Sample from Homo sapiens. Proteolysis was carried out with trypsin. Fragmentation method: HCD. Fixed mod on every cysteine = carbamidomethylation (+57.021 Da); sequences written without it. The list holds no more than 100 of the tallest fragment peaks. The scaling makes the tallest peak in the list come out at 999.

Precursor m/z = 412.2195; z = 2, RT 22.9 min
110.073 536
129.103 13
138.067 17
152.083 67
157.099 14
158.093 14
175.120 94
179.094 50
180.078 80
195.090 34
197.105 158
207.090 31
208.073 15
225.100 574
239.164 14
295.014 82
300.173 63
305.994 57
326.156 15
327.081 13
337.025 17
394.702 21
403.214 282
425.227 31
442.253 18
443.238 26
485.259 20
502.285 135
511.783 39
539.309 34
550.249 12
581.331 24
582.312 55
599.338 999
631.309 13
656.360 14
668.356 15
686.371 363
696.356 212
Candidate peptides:
* HSPPMVR: 99%
Mass error: +9.0 ppm
Intensity explained: 80%
Stretches of unproven order: P4-M5
Labelled peaks:
m/z 599.338: y5
m/z 225.100: b2
m/z 110.073: Imm-H
m/z 686.371: y6
m/z 403.214: precursor-H2O++
m/z 197.105: a2
m/z 502.285: y4
m/z 175.120: y1
m/z 300.173: y5++
m/z 582.312: y5-NH3
m/z 425.227: PPMV internal
m/z 207.090: b2-H2O
m/z 485.259: y4-NH3
m/z 668.356: y6-H2O
m/z 326.156: PPM internal
m/z 158.093: y1-NH3
m/z 631.309: b6-H2O
m/z 550.249: b5